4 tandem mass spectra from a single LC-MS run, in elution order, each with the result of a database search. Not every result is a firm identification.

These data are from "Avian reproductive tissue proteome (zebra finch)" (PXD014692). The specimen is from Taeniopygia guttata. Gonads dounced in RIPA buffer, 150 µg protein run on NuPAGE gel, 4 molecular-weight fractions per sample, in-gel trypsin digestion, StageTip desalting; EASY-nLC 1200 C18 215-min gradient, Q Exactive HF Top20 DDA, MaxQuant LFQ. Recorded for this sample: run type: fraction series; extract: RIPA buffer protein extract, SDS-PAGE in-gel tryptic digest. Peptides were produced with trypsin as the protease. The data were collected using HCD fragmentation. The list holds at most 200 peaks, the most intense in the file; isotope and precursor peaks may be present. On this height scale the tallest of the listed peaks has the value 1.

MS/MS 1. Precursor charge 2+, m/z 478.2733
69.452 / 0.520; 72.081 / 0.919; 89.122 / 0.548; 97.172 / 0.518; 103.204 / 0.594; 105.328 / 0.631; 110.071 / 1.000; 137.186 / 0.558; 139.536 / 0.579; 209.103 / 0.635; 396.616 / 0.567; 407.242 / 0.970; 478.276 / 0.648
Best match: unknown

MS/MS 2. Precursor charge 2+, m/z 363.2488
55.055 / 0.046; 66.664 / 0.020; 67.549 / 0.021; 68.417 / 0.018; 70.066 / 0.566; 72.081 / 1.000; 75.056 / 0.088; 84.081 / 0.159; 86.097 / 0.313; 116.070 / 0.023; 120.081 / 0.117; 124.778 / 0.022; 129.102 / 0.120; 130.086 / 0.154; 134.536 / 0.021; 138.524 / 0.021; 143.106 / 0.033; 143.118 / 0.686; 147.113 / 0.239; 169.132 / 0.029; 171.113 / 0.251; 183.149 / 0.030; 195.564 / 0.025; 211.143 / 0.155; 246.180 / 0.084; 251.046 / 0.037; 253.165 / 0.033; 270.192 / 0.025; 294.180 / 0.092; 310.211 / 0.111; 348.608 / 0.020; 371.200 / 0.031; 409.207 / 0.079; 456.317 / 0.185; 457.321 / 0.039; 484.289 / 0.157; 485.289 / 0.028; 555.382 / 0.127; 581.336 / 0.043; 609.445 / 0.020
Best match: GIVPLVK
ID confidence: 60%
Fragment annotation:
147.113 y1
246.180 y2
456.317 y4
555.382 y5
171.113 b2
129.102 y1-18
130.086 y1-17
143.118 a2
183.149 int. PL-28
211.143 int. PL
310.211 int. IVP
70.066 immonium P
72.081 immonium V
84.081 immonium K-17
86.097 immonium L/I
457.321 y4+i

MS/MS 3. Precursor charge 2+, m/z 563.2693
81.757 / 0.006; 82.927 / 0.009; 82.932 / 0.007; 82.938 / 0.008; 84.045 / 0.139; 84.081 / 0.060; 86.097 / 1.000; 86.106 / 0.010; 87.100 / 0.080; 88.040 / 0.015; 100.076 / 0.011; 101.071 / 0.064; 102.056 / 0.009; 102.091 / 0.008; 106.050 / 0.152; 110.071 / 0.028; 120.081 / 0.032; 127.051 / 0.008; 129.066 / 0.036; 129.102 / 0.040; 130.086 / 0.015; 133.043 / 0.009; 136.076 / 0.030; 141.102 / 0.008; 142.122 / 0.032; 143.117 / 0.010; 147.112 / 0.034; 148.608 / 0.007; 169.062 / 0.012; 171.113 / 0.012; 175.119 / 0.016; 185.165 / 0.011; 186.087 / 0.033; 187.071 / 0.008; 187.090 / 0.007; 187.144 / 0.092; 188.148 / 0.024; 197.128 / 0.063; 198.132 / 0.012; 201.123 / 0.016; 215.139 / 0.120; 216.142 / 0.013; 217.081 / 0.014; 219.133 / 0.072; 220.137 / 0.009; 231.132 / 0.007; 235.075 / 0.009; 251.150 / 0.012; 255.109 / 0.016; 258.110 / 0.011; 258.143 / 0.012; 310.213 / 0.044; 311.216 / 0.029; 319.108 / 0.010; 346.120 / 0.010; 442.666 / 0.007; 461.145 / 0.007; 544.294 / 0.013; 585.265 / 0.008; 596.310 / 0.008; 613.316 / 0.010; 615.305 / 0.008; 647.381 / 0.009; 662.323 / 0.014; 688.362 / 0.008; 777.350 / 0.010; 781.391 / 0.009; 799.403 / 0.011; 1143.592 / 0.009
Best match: no peptide assigned

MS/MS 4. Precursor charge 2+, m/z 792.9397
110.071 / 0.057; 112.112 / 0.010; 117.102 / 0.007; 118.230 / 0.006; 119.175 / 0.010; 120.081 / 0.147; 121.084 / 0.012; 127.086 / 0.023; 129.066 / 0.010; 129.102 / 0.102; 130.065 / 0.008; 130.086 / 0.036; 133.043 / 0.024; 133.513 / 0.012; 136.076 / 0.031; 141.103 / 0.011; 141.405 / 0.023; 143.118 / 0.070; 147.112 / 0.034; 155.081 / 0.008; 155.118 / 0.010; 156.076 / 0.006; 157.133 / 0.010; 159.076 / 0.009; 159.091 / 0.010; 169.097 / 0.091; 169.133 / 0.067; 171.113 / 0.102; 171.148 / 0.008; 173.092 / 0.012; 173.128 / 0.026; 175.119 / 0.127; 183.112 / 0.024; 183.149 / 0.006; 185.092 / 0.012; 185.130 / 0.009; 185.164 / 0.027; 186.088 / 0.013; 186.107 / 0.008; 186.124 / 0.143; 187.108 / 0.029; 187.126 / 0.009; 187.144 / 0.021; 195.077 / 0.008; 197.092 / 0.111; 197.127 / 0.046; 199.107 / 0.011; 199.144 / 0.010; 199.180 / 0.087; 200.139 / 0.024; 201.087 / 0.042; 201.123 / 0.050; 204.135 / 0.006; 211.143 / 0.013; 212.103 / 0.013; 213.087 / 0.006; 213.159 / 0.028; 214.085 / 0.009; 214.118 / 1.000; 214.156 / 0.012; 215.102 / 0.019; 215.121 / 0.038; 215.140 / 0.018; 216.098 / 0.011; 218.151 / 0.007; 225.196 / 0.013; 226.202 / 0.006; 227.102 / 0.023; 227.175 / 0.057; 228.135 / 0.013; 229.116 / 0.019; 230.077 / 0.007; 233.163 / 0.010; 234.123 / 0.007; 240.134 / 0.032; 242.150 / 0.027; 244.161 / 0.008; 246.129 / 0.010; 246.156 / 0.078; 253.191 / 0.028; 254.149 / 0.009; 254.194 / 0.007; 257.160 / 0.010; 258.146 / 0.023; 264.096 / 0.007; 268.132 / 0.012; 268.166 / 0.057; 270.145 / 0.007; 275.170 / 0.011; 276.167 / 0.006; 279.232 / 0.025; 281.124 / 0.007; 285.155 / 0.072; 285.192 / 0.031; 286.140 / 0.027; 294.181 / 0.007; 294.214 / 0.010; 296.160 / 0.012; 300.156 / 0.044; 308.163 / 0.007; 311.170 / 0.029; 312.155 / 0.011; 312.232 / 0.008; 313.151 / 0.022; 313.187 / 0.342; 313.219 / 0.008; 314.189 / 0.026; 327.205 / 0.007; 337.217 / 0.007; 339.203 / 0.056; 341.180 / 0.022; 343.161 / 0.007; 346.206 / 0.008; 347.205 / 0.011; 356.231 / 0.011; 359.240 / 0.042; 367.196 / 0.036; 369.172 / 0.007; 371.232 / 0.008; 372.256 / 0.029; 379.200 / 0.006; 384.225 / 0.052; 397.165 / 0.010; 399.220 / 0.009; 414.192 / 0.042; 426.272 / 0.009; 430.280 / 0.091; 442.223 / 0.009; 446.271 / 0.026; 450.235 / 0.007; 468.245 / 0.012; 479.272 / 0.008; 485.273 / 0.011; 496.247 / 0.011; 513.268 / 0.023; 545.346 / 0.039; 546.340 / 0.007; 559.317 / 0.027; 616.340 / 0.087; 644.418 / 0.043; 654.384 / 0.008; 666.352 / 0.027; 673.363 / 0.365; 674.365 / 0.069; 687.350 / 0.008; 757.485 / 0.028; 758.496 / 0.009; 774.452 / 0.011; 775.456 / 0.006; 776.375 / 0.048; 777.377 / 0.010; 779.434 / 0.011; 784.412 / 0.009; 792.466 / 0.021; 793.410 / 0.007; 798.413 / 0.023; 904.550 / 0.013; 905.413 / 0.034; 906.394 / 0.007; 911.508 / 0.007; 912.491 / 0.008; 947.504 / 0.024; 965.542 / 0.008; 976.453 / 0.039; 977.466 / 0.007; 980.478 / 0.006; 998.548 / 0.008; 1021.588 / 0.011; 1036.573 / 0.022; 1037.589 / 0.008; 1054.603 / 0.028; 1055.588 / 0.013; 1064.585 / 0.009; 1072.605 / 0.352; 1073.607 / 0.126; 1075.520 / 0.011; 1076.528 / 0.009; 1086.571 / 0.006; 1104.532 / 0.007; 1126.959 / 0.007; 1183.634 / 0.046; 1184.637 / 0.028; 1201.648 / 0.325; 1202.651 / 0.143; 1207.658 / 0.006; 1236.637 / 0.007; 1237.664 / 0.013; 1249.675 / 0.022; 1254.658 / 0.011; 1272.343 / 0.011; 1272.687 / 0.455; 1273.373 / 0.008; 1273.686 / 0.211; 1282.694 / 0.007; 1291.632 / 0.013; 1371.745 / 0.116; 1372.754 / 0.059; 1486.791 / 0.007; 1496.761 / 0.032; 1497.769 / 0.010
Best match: unassigned